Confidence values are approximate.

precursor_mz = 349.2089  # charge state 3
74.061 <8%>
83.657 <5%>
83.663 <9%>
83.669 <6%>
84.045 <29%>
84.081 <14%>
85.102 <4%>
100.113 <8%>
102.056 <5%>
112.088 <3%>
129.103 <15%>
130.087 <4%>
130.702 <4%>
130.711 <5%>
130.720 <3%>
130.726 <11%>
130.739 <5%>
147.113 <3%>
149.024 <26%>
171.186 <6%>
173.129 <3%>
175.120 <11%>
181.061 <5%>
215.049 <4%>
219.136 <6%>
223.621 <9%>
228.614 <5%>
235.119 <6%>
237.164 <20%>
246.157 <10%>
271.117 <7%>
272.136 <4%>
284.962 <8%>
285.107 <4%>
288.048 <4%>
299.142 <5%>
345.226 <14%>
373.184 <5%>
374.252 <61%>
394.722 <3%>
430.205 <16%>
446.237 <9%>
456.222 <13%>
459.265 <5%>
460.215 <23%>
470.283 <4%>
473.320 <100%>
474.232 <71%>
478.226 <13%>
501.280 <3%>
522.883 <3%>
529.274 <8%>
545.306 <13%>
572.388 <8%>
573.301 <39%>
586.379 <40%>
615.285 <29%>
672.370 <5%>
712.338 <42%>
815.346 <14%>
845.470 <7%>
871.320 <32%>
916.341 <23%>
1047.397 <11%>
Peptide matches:
1) DRTTVVARK (firm)
Modifications: none | Error: +0.8 ppm | Explained intensity: 44% | Bonds covered: 6 of 8 | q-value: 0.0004 | From protein: Dedicator of cytokinesis protein 2 (DOCK2, Q92608) | Location: 402-410 | Neutral mass: 1044.605 Da
Annotation:
147.113  y1
74.061  y1(2+)
374.252  y3
473.320  y4
237.164  y4(2+)
572.388  y5
272.136  b2
373.184  b3
474.232  b4
573.301  b5
672.370  b6
129.103  y1-18
130.087  y1-17
456.222  b4-18
228.614  b4-18(2+)
446.237  a4
545.306  a5
84.081  imm. K-17
112.088  imm. R-17

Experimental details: Taxonomy: Homo sapiens. Sample conditions: material: xenograft tumor from NSG mouse; clinical group: acute myeloid leukemia; extract: MHC class I peptides. Enzyme field: none; sample not digested. Analysis was carried out on Q Exactive HF.